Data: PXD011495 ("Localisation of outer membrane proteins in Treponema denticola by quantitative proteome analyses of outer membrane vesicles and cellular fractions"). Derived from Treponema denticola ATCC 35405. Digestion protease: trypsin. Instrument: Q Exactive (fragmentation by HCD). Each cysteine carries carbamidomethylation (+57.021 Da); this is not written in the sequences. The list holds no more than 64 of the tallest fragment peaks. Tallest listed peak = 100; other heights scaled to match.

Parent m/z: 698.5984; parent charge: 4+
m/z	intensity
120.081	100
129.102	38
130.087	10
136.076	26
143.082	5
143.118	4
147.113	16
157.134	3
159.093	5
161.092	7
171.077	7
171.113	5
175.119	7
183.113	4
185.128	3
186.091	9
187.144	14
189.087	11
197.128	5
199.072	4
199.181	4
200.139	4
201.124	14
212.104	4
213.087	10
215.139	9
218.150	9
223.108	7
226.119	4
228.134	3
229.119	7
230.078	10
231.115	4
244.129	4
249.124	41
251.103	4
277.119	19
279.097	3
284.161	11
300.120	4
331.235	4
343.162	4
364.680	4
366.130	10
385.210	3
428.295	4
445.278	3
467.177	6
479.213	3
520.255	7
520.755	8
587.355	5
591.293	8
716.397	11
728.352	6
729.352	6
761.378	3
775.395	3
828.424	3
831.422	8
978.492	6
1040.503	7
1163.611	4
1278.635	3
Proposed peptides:
1) FESTLTSYDILDKDGKFDEAANIAK (99%)
Precursor error: +1.6 ppm; Bond coverage: 12 of 24; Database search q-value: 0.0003; Order taken from the database: F1-E2, S3-L11, D12-K13, G15-K16
Fragment ions:
120.081: imm(F)
129.102: y1-H2O
130.087: y1-NH3
136.076: imm(Y)
143.082: int(AA)
147.113: y1
157.134: int(IA-CO)
161.092: int(ST-CO)
171.077: int(ST-H2O)
185.128: int(IA)
187.144: int(TL-CO)
189.087: int(ST)
197.128: int(TL-H2O)
200.139: y2-H2O
201.124: y2-NH3
215.139: int(TL)
218.150: y2
223.108: int(SY-CO)
228.134: int(NI)
229.119: int(DI)
244.129: int(DK)
249.124: a2
251.103: int(SY)
277.119: b2
279.097: int(YD)
331.235: y3
366.130: int(SYD)
445.278: y4
467.177: int(TSYD)
479.213: int(SYDI)
587.355: y6
716.397: y7
761.378: y14²⁺
831.422: y8
978.492: y9
1163.611: y11
1278.635: y12